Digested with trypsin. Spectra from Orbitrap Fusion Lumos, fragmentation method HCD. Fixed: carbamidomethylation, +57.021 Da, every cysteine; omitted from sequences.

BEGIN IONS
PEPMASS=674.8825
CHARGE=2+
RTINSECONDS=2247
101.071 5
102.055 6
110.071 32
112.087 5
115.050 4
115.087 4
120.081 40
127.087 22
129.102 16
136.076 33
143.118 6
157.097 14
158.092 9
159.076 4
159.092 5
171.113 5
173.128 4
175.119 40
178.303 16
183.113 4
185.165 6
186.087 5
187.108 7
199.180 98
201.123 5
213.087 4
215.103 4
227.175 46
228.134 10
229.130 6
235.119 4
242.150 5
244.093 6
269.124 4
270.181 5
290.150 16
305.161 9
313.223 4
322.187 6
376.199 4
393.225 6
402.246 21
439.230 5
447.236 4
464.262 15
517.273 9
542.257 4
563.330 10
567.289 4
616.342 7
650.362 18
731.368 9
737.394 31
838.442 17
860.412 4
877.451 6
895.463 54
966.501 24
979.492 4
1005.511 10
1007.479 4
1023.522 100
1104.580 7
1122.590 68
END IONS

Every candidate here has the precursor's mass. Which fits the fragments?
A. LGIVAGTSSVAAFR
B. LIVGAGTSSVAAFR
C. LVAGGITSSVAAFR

Candidate B.

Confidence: firm, 99%
Ion assignments:
- 112.087: imm R-NH3
- 120.081: imm F
- 129.102: internal VG-CO
- 143.118: internal VA-CO
- 157.097: internal VG
- 158.092: y1-NH3
- 159.076: internal GT
- 171.113: internal VA
- 175.119: y1
- 186.087: internal GAG
- 187.108: internal SV
- 199.180: a2
- 227.175: b2
- 228.134: internal VGA
- 242.150: internal VAA
- 270.181: internal IVG
- 290.150: internal AAF
- 305.161: y2-NH3
- 322.187: y2
- 376.199: y3-NH3
- 393.225: y3
- 439.230: y9-H2O^2
- 447.236: y4-NH3
- 464.262: y4
- 563.330: y5
- 650.362: y6
- 737.394: y7
- 838.442: y8
- 877.451: y9-H2O
- 895.463: y9
- 966.501: y10
- 1005.511: y11-H2O
- 1023.522: y11
- 1104.580: y12-H2O
- 1122.590: y12